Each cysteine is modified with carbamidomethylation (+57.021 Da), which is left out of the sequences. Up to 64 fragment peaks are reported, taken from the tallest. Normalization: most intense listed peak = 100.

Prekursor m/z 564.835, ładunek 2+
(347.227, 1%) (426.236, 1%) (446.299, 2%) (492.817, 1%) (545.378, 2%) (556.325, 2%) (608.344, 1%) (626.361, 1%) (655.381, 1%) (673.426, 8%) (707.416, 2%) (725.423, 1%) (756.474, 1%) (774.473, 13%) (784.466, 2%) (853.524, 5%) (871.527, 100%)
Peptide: SGLPTQVVTVK
Estimated confidence: confident, 99%
Lower-ranked matches: nothing close
PTMs: none
Monoisotopic mass: 1127.6550 Da
Share of listed intensity explained: 90%
Residues the ladder does not order: S1-L3, Q6-V7, T9-K11
Assignments: y3 347.227 | internal PTQV 426.236 | y4 446.299 | precursor-NH3 2+ 556.325 | y6 673.426 | y7 774.473 | y8-H2O 853.524 | y8 871.527

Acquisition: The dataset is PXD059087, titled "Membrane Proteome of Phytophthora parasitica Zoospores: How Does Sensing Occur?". Sample from Phytophthora nicotianae. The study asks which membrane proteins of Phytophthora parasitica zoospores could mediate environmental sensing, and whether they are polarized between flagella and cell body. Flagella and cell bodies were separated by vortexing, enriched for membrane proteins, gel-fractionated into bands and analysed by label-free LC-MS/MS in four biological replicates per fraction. Conditions of this sample: material: zoospore cell body membrane fraction; time: zoospore stage; medium: V8 liquid medium, then 2% water agar for 7 days, zoospores released in water; extract: membrane-enriched (Mem-PER), SDS-PAGE gel band in-gel tryptic digest. Cleaved with trypsin. What were the spectra measured on? timsTOF Pro.